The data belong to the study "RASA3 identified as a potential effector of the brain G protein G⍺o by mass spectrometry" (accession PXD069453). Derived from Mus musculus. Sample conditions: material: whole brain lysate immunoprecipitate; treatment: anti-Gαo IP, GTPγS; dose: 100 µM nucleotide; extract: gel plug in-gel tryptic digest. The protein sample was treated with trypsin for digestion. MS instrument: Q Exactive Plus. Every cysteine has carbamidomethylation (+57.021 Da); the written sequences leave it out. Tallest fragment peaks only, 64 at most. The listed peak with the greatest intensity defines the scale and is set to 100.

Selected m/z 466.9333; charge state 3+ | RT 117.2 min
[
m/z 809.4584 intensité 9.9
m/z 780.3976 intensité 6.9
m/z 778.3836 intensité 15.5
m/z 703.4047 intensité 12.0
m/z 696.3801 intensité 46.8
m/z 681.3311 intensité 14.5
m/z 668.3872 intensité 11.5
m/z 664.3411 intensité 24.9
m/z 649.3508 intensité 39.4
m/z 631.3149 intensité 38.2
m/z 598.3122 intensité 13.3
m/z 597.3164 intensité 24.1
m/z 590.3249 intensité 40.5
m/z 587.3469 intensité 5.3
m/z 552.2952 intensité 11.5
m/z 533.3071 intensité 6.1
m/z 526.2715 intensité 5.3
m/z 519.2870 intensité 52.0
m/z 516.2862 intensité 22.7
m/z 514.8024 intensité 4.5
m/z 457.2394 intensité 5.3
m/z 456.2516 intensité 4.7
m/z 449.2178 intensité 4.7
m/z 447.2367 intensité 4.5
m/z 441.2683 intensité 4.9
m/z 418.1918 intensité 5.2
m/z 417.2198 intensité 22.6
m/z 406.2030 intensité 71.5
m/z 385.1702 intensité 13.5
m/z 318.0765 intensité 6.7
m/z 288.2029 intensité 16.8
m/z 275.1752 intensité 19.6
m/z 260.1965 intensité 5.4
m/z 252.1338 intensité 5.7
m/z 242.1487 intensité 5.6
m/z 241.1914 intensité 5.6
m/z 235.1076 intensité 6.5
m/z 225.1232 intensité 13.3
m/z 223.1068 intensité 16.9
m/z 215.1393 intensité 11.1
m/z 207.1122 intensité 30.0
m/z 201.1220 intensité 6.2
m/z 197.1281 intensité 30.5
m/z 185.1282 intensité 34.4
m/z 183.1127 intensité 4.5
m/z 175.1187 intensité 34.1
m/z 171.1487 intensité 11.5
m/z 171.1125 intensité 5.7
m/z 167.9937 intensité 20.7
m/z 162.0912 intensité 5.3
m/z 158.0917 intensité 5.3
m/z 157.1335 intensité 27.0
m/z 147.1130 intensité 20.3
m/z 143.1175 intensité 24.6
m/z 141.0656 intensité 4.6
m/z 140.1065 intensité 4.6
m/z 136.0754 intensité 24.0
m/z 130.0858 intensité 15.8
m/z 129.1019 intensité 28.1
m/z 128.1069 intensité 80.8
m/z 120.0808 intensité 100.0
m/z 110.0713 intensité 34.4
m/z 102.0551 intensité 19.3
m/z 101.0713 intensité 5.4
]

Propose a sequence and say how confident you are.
{"LHGFAAVLAIGSSR": "99%"}

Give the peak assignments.
175.1187 y1, 406.2030 y4, 519.2870 y5, 590.3249 y6, 703.4047 y7, 526.2715 b5, 597.3164 b6, 696.3801 b7, 809.4584 b8, 158.0917 y1-17, 668.3872 a7, 242.1487 internal-AAV, 110.0713 Imm-H, 120.0808 Imm-F

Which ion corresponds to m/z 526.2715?
m/z 526.2715: b5, the first 5 residues (LHGFA), charge 1+.

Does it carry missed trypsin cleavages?
None.

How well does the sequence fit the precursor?
The error is +0.1 ppm relative to the theoretical m/z of 466.9333.